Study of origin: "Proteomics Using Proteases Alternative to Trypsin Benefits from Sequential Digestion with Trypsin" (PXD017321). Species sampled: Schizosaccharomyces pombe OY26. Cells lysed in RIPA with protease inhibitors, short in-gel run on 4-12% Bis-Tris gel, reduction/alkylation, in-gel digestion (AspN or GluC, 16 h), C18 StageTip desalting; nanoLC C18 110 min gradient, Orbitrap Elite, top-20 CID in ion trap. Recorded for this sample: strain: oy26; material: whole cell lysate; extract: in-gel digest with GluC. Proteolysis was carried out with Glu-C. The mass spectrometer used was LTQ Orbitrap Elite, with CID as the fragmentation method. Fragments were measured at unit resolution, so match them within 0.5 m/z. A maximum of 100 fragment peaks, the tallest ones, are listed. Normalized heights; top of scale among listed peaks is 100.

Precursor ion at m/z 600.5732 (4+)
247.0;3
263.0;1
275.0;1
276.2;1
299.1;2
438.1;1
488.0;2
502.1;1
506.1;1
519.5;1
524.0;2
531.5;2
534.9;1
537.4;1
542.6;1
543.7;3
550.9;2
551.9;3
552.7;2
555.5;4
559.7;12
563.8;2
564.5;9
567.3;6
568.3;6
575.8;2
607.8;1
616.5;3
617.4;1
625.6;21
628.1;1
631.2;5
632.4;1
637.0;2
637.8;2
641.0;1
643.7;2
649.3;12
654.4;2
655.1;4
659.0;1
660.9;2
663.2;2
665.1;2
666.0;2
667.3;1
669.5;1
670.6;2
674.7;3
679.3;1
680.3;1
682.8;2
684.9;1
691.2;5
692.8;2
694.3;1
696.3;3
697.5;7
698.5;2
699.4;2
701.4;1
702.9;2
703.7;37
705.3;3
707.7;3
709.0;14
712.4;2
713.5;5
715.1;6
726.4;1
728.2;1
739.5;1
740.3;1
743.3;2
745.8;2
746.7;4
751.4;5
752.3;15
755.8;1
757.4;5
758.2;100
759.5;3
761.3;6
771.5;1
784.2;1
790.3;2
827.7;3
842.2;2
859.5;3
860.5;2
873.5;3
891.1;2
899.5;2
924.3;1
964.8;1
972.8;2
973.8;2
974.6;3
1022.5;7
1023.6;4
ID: KYYPRLTLDFQTNKRIVDE (99%)
Molecular formula: C109H171N29O32
Calculated monoisotopic mass: 2398.2645 Da
Bond coverage: 8 of 18
Observed mass: 2398.264 Da
Order taken from the database: Y3-D9, R15-E19
Annotation: y9++ at 551.9; y10++ at 625.6; y5 at 631.2; y5 isotope at 632.4; b10++ or y16+++ at 649.3; y17+++ at 703.7; y18+++ at 758.2; y6 at 759.5; y7 at 873.5; y8 at 974.6